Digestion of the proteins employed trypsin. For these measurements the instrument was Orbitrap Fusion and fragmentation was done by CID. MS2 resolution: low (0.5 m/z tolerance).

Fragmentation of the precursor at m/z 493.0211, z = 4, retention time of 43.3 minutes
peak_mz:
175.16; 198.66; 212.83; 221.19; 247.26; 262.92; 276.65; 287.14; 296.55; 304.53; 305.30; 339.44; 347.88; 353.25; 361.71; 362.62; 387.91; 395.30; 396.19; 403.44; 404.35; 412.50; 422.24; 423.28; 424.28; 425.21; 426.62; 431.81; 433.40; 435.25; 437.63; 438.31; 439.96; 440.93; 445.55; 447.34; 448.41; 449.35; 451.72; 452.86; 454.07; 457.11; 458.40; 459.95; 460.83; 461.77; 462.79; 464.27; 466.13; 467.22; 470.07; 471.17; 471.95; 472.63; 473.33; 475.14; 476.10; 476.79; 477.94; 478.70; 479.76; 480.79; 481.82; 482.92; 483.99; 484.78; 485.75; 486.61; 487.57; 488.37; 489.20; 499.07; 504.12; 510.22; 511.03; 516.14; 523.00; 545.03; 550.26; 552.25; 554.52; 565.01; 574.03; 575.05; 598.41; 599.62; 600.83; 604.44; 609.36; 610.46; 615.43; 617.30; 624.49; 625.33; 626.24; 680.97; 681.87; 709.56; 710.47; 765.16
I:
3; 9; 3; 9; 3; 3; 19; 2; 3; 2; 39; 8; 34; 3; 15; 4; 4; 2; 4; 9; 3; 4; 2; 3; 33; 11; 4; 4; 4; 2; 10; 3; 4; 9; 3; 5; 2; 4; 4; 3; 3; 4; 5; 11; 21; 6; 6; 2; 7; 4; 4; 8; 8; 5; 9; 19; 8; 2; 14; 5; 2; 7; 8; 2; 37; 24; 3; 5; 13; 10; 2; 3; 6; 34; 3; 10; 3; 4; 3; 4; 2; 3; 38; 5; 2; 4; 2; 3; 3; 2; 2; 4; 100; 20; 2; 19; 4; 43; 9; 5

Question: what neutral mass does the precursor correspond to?
In daltons, 1968.055, from (m/z − 1.00728) × 4.

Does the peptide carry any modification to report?
Yes. To be listed: a TMT 6/10/11-plex tag on the N-terminus and a TMT 6/10/11-plex tag on K9.

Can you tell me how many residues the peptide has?
The peptide is 14 residues long.

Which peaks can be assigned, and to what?
175.16: y1+ +R
617.30: y5+
574.03: y8++ +GDK[+229.1629]
624.49: y9++ +T
680.97: y10++ +I
709.56: y11++ +G
473.33: y11+++
516.14: y12+++ +Q
287.14: b1+ +[+229.1629]-G
424.28: b2+ +H
552.25: b3+ +Q
276.65: b3++
609.36: b4+ +G
305.30: b4++
361.71: b5++ +I
440.93: b7++ +TG
425.21: b2+ iso1

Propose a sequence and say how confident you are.
[+229.1629]-GHQGITGDK[+229.1629]EGQQR, probability 0.99

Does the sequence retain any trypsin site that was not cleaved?
1, namely after K9.

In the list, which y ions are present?
y1, y5, y8, y9, y10, y11 and y12.

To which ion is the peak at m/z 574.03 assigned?
It is y8++ at m/z 574.03: the last 8 residues (GDKEGQQR), charge 2+.